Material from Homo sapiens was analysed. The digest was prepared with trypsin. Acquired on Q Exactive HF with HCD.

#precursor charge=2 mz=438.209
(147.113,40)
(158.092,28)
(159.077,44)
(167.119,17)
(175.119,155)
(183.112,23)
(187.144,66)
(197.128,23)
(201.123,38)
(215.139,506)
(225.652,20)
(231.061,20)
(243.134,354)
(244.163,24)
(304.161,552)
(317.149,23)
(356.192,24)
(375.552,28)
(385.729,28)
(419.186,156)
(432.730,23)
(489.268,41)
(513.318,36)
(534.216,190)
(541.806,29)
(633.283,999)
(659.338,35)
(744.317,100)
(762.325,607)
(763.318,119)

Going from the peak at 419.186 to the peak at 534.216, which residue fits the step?
A residue mass of 115.027, that of aspartate (D), matches the observed gap of 115.030.

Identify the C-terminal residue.
Arginine, R.

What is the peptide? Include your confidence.
IEVDDER
Probability correct: 99%

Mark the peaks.
633.283 -> y_5, 762.325 -> y_6, 304.161 -> y_2, 215.139 -> a_2, 243.134 -> b_2, 534.216 -> y_4, 419.186 -> y_3, 175.119 -> y_1, 744.317 -> y_6-H2O, 158.092 -> y_1-NH3, 317.149 -> y_5++, 231.061 -> int DD

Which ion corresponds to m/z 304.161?
Identity of m/z 304.161: y_2 - the last 2 residues (ER), charge 1+.